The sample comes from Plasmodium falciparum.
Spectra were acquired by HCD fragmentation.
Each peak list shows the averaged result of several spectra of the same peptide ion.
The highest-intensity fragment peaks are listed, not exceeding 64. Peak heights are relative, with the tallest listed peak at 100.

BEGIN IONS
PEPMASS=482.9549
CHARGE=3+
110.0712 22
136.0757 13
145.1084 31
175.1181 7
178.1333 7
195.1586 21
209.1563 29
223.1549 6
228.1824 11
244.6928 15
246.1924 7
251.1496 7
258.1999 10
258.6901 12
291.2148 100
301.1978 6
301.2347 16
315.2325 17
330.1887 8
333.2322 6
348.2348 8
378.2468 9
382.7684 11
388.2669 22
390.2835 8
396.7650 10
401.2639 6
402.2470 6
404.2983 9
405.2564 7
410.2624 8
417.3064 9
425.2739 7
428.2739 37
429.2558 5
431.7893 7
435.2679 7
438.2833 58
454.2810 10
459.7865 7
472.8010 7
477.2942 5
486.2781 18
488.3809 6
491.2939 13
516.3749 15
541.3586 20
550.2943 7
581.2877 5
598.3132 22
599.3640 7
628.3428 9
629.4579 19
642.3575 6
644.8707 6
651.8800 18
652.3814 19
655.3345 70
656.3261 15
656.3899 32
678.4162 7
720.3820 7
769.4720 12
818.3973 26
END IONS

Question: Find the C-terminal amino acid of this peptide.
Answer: Lysine (K).

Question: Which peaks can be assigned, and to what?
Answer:
y1 +K[iTRAQ4plex]	291.2148
y2 +F	438.2833
y3 +C[Carbamidomethyl]	598.3132
y4 +G	655.3345
y5 +Y	818.3973
b1 +[iTRAQ4plex]-K[iTRAQ4plex]	417.3064
b1^2	209.1563
b2 +V	516.3749
b2^2	258.6901
b3 +L	629.4579
b3^2	315.2325
b4^2 +Y	396.7650
b5^2 +G	425.2739
y3-17	581.2877
a2	488.3809
imm Y	136.0757
whole tag	145.1084

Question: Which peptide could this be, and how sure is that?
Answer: [iTRAQ4plex]-K[iTRAQ4plex]VLYGC[Carbamidomethyl]FK[iTRAQ4plex]
Confidence: very strong

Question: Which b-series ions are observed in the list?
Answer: b1, b2, b3, b4 and b5.

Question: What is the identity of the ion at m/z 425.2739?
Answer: Peak m/z 425.2739 -> b5^2: the first 5 residues (KVLYG), charge 2+.

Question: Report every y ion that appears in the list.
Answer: y1, y2, y3, y4 and y5.